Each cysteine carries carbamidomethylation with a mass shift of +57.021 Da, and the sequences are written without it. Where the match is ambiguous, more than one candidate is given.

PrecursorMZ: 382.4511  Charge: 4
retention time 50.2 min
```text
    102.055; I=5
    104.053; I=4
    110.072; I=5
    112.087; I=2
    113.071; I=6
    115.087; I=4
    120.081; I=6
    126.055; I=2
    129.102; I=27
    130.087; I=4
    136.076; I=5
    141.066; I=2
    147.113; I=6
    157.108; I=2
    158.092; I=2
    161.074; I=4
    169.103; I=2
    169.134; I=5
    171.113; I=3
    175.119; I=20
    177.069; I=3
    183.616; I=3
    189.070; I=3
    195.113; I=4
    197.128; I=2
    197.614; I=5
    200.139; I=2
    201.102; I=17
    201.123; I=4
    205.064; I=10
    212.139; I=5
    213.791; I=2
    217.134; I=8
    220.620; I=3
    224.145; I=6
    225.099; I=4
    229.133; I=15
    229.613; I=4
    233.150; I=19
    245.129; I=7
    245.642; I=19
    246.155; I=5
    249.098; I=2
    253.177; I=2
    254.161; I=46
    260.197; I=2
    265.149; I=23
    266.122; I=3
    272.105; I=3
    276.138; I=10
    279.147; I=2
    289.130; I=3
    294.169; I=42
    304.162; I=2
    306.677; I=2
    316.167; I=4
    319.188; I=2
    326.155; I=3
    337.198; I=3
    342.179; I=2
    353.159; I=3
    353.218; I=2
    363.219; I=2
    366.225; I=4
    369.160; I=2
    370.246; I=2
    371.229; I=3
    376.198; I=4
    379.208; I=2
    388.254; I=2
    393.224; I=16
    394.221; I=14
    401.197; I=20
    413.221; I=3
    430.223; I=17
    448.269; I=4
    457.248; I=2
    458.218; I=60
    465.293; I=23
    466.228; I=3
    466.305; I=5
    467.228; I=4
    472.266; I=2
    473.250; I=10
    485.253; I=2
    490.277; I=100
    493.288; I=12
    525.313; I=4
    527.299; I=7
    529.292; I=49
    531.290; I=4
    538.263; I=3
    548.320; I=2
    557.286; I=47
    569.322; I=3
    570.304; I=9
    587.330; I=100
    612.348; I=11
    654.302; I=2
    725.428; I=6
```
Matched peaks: 458.218 -> b8 2+, 129.102 -> y1-H2O, 612.348 -> y5, 725.428 -> y6, 147.113 -> y1, 102.055 -> Imm-E, 110.072 -> Imm-H, 525.313 -> y4, 104.053 -> Imm-M, 130.087 -> y1-NH3, 272.105 -> b2-NH3, 371.229 -> y3-NH3, 289.130 -> b2, 306.677 -> y5 2+, 457.248 -> y8 2+, 260.197 -> y2, 369.160 -> b3-NH3, 388.254 -> y3, 485.253 -> b4, 370.246 -> y3-H2O, 363.219 -> y6 2+, 654.302 -> b6-NH3
Peptide: CKPVEGMLSHQLK
Confidence in the match: strong, 90%
Next best: none
Monoisotopic mass: 1525.7745 Da
Share of listed intensity explained: 16%
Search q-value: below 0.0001
Protein match: Peptidase M24 domain-containing protein (DPMN_031729, A0A9D4M2N9)
Location: 178-190

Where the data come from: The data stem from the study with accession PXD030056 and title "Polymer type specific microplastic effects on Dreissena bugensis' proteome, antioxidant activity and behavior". The sample was prepared from Dreissena rostriformis bugensis. Proteins were digested with trypsin. The measurements were made on Q Exactive HF-X.